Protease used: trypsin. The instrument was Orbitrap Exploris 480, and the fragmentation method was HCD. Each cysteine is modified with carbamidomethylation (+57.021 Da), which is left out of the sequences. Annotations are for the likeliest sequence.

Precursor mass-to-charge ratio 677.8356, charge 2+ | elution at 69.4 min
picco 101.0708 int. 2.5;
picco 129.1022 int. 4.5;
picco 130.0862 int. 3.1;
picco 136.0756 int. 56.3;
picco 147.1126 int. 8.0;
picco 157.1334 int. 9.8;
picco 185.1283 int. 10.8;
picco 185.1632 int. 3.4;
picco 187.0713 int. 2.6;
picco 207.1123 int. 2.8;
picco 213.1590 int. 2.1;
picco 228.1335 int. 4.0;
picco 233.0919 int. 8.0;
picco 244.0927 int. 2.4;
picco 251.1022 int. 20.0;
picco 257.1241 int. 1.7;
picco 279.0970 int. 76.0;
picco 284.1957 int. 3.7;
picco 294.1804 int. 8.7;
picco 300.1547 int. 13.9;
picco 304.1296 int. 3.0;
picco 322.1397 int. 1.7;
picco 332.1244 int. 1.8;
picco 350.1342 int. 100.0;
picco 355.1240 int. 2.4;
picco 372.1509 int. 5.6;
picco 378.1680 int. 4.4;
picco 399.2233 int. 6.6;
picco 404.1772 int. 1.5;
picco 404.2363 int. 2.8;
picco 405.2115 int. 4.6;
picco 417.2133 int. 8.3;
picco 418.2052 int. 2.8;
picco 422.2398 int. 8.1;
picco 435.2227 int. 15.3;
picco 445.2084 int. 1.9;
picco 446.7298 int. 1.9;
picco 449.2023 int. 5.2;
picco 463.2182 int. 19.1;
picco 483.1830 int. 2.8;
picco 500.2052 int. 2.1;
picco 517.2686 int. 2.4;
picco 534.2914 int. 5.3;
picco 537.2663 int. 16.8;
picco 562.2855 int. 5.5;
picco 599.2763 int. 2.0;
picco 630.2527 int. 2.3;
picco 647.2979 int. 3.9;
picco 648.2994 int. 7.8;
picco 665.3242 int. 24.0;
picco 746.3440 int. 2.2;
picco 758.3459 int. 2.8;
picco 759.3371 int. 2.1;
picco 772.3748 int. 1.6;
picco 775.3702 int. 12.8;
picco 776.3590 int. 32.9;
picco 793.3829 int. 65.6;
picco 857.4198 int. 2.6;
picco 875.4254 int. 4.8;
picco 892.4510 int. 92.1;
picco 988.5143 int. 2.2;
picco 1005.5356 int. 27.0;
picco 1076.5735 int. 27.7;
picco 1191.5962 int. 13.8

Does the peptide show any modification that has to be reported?
No reportable modification.

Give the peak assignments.
101.0708: Imm-Q
129.1022: y1-H2O+
130.0862: y1-NH3+
136.0756: Imm-Y
147.1126: y1+
157.1334: internal-AL-CO
185.1283: internal-AL
185.1632: internal-LV-CO
187.0713: internal-DA
213.1590: internal-LV
228.1335: internal-VQ
244.0927: internal-QD
251.1022: a2+
257.1241: internal-QQ
279.0970: b2+
284.1957: internal-ALV
294.1804: y2+
300.1547: internal-DAL
322.1397: a3+
332.1244: b3-H2O+
350.1342: b3+
372.1509: internal-QQD
399.2233: internal-DALV
405.2115: y3-NH3+
422.2398: y3+
435.2227: a4+
445.2084: b4-H2O+
446.7298: y7++
463.2182: b4+
534.2914: a5+
537.2663: y4+
562.2855: b5+
648.2994: y5-NH3+
665.3242: y5+
775.3702: y6-H2O+
776.3590: y6-NH3+
793.3829: y6+
875.4254: y7-NH3+
892.4510: y7+
988.5143: y8-NH3+
1005.5356: y8+
1076.5735: y9+
1191.5962: y10+

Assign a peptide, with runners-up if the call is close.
{"YDALVQQDQFK": "99%"}